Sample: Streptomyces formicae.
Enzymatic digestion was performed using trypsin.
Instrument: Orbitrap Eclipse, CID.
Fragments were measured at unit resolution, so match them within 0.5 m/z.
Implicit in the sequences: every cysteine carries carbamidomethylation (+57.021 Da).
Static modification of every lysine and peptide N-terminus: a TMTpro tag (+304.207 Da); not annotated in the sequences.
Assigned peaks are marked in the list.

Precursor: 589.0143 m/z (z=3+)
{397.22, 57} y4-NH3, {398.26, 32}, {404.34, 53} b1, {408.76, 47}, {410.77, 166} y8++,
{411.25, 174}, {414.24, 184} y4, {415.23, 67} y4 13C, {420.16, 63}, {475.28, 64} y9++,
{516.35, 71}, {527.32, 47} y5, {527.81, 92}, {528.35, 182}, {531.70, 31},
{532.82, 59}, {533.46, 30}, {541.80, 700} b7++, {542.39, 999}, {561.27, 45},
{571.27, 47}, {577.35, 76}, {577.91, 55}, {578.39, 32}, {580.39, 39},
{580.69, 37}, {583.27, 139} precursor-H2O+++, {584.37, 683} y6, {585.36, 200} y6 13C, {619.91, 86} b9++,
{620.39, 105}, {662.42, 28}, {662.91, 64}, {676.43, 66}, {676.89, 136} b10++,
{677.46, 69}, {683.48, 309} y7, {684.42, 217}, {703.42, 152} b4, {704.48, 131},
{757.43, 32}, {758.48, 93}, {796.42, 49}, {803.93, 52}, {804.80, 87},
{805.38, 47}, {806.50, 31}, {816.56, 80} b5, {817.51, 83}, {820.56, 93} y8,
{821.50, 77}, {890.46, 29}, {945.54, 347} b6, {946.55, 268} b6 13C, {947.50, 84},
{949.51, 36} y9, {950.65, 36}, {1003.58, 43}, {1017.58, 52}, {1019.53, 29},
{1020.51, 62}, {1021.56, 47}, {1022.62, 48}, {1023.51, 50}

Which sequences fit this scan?
1. VGELLEHVGLPAAR, near certain, 99%